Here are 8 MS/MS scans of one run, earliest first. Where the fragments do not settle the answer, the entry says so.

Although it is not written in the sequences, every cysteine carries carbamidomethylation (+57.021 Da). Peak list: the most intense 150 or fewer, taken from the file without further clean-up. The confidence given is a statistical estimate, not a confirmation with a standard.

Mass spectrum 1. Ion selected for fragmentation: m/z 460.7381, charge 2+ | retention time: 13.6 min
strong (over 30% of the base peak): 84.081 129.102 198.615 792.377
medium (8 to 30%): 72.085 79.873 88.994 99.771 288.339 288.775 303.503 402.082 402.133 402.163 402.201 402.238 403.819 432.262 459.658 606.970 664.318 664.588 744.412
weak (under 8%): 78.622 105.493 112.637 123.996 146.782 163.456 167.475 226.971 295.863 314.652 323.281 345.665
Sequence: KQNNFNR 70%
Peak labels: imm(K-NH3) at 84.081 | y5 at 664.318 | y6 at 792.377

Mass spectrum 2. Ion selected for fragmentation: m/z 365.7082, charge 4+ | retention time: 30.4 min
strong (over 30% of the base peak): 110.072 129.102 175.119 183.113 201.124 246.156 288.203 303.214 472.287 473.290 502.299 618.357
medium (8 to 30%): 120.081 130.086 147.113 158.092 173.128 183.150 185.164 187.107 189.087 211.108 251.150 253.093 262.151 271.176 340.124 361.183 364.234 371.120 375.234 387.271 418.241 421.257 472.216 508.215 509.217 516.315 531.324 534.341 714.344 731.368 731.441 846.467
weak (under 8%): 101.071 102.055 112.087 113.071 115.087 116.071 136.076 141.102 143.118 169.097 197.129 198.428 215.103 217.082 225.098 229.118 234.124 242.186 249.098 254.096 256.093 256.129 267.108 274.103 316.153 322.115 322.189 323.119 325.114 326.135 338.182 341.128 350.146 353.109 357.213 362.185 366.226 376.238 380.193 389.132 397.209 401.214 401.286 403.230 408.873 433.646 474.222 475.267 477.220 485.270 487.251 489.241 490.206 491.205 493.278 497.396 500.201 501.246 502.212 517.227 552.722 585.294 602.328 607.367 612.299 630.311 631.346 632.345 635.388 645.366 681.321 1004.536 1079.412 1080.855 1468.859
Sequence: TILM(+15.99)QRGQDILR 75%
Peak labels: imm(Q) at 101.071 | imm(R-NH3) at 112.087 | y1-NH3 at 158.092 | y1 at 175.119 | b2-H2O at 197.129 | y2-NH3 at 271.176 | y2 at 288.203 | y3 at 401.286 | y8 2+ at 493.278 | y4 at 516.315

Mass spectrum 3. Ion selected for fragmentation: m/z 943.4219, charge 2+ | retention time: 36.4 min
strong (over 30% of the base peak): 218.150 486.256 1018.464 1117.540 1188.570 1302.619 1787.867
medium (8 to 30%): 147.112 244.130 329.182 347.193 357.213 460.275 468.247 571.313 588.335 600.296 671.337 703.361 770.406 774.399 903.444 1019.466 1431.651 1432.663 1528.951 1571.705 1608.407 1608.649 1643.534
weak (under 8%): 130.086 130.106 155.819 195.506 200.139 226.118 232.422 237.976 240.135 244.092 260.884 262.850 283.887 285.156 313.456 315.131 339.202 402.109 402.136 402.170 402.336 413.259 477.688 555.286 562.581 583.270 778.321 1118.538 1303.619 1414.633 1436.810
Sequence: no reliable match

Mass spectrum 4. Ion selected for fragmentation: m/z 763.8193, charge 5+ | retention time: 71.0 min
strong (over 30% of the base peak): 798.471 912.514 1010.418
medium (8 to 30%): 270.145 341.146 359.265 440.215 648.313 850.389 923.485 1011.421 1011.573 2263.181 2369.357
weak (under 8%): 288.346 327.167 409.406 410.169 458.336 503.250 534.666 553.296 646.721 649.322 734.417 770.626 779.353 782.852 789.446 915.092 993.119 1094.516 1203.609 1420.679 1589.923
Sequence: AVSSLTGGIAYLFKQNKVDHVNGFGSIVNPNEVLVK 60%
Peak labels: b4-H2O at 327.167 | internal-PNE at 341.146 | y3 at 359.265 | internal-PNEV at 440.215 | y4 at 458.336 | internal-PNEVL at 553.296 | y7 at 798.471 | y8 at 912.514 | y9 at 1011.573

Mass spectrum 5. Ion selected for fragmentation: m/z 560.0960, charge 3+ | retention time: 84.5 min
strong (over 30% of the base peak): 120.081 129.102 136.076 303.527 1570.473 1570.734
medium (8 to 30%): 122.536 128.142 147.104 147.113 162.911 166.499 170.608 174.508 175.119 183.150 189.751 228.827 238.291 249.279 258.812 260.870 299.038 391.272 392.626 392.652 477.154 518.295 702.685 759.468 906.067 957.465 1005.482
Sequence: none found

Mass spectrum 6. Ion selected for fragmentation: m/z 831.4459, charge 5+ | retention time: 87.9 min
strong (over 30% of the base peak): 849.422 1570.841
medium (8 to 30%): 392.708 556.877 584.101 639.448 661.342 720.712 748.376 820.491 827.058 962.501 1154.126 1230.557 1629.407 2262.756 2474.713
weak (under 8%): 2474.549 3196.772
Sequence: unidentified

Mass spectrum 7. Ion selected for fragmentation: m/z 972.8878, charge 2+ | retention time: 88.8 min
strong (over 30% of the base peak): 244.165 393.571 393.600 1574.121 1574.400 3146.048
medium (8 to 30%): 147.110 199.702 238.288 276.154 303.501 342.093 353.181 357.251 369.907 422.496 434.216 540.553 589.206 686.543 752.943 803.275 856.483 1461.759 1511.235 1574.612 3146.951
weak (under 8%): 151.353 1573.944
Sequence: unidentified

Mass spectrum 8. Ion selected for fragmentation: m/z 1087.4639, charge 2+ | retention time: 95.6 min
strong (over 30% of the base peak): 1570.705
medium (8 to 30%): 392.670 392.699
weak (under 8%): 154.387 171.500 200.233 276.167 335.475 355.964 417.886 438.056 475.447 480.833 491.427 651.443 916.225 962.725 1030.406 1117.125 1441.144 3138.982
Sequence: unassigned

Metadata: The sample under study is from Schistosoma mansoni. Sample details: material: esophageal fragment; time: adult, 45 days after mouse infection. The sample was digested using trypsin.